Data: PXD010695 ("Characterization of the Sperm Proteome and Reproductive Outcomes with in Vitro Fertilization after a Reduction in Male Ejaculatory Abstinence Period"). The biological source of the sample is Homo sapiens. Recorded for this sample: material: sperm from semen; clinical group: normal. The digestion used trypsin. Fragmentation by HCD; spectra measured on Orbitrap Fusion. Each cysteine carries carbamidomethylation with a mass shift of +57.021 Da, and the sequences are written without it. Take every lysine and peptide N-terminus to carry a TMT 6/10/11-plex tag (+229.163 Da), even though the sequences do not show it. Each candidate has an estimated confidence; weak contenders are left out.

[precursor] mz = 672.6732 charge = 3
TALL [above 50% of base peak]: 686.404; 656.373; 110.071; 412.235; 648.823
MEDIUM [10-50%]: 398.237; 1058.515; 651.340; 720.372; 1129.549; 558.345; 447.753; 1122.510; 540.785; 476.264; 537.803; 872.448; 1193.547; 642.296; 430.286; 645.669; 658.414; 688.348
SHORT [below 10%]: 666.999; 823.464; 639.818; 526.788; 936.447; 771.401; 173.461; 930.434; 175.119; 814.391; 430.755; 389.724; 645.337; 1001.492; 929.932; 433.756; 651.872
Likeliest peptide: TVQQHAGETDPVTTM(+15.99)R
Probability: 99%
Molecular formula: C80[13C]4H139N24[15N]O30S | Calculated monoisotopic mass: 2014.9945 Da | Precursor error: +1.6 ppm | Share of listed intensity explained: 81% | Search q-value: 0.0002 | Protein match: Hydroxyacylglutathione hydrolase, mitochondrial (HAGH, Q16775) | Location: 279-294 | Species: Homo sapiens | Neutral mass: 2014.998 Da
Identified fragments:
b4	686.404
y6-CH4SO	656.373
imm(H)	110.071
b5 2+	412.235
b10 2+	648.823
y10-CH4SO	1058.515
prec-CH4SO 3+	651.340
y6	720.372
y11-CH4SO	1129.549
b3	558.345
b6 2+	447.753
y10	1122.510
b8 2+	540.785
b7 2+	476.264
y8-CH4SO	872.448
y11	1193.547
b2	430.286
b11-H2O 2+	688.348
prec-NH3 3+	666.999
b5	823.464
b10-H2O 2+	639.818
y8	936.447
y7-CH4SO	771.401
y1	175.119
y9-CH4SO	1001.492